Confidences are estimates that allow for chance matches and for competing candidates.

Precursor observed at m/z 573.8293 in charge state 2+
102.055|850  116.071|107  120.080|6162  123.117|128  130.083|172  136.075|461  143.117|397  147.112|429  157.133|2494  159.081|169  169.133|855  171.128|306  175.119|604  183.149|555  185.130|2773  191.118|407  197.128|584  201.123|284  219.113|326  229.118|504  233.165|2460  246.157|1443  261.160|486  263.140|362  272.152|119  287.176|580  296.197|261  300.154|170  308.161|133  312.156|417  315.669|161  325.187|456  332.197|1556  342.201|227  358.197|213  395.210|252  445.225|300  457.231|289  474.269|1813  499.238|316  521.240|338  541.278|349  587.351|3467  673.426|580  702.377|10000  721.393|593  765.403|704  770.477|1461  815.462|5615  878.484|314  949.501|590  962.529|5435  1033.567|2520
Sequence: LAFIDLVEAR
Conf.: almost certain, 99%
PTMs: none; Elemental formula: C53H87N13O15; Mass error: -0.4 ppm; Matched intensity: 80%; Bonds covered: 8 of 9; Precursor neutral mass: 1145.644 Da; Order not fixed by the main ion series: V7-E8
Fragment ions:
m/z 102.055: Imm-E
m/z 120.080: Imm-F
m/z 157.133: a2
m/z 175.119: y1
m/z 185.130: b2
m/z 191.118: internal AF-CO
m/z 201.123: internal ID-CO
m/z 219.113: internal AF
m/z 229.118: internal ID
m/z 233.165: internal FI-CO
m/z 246.157: y2
m/z 261.160: internal FI
m/z 300.154: internal VEA
m/z 332.197: b3
m/z 342.201: internal IDL
m/z 457.231: internal DLVE
m/z 474.269: y4
m/z 587.351: y5
m/z 702.377: y6
m/z 815.462: y7
m/z 962.529: y8
m/z 1033.567: y9

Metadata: Proteins were cut into peptides with trypsin.